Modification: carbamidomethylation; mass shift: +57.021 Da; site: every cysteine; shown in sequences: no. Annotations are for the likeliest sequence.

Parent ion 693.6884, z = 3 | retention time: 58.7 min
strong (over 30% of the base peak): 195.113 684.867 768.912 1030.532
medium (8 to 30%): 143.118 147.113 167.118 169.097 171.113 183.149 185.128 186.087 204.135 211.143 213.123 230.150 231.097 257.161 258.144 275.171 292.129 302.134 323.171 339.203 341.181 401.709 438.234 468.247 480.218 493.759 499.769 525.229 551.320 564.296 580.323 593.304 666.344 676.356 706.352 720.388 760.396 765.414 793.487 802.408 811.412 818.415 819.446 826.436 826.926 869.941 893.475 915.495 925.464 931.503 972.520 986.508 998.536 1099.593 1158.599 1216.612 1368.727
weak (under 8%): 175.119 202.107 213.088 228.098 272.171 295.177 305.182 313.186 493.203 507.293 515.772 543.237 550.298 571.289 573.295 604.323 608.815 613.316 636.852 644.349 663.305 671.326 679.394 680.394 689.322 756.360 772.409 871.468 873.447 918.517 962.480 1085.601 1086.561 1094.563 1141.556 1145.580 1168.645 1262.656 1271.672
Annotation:
y1 +K: 147.113
y2 +Q: 275.171
y3 +Y: 438.234
y4 +I: 551.320
y5 +D: 666.344
y6 +V: 765.414
y7 +Q: 893.475
y8 +H: 1030.532
y8^2+: 515.772
y9 +Q: 1158.599
y10 +L: 1271.672
y11 +P: 1368.727
y11^2+: 684.867
y12^2+ +A: 720.388
y13^2+ +P: 768.912
y15^2+ +SD: 869.941
y17^2+ +GQ: 962.480
b2 +[Acetyl]-LG: 213.123
b3 +Q: 341.181
b5 +SD: 543.237
y2-18: 257.161
y2-17: 258.144
y9-17: 1141.556
y9-17^2+: 571.289
y11-17^2+: 676.356
y13-17^2+: 760.396
y16-17^2+: 925.464
b2-18: 195.113
b3-18: 323.171
b5-18: 525.229
b14-17^2+: 756.360
a2: 185.128
a3: 313.186
int PA: 169.097
int PL-28: 183.149
int GQ: 186.087
int PL: 211.143
int DP: 213.088
int YQ: 292.129
int PLQ: 339.203
int HQVD: 480.218
int PAPLQ: 507.293
int PLQHQ: 604.323
int PAPLQH: 644.349
Likeliest peptide: [Acetyl]-LGQSDPAPLQHQVDIYQK
Estimated confidence: probable
Mods: acetylation on the N-terminus | Order taken from the database: S4-D5

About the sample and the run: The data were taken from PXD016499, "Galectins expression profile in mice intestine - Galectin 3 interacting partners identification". The sample was sourced from Mus musculus. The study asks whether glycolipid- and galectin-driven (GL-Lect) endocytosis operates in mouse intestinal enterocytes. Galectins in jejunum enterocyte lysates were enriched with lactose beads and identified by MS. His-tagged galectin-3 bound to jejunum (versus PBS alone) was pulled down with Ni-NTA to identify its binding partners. Sample details: strain: C57BL/6; material: jejunum enterocytes. Enzymatic digestion was performed using trypsin. Ion dissociation was performed by HCD.